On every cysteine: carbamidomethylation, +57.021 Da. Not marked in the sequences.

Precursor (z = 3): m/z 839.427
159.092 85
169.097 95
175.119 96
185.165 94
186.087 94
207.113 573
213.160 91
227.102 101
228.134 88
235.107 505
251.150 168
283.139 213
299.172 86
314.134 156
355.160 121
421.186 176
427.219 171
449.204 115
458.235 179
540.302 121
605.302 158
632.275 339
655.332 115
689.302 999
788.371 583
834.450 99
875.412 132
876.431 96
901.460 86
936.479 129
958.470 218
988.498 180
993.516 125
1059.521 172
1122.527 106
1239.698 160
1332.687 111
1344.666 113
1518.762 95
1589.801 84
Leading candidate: SFVDPTDLIIADGLTGIVGPNGCGK [0.99]
Mods: only the fixed ones; Elemental formula: C110H178N28O37S; Monoisotopic mass: 2515.2628 Da; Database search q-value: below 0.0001; Observed mass: 2515.259 Da
Annotated peaks: internal-IV-CO (185.165) | a2 (207.113) | internal-IV (213.160) | b2 (235.107) | internal-DPT (314.134) | y4 (421.186) | internal-PTDL (427.219) | b4 (449.204) | internal-PTDLI (540.302) | y6 (632.275) | y7 (689.302) | y8 (788.371) | b8 (875.412) | y9 (901.460) | y10 (958.470) | b9 (988.498) | y11 (1059.521) | b13 (1344.666)

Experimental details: Species listed for the study: Alteromonas macleodii and Ruegeria pomeroyi DSS-3. Sample details: strain: DSS-3; material: cells; medium: glucose + acetate. Protein digestion was performed with trypsin. The instrument used was Orbitrap Fusion.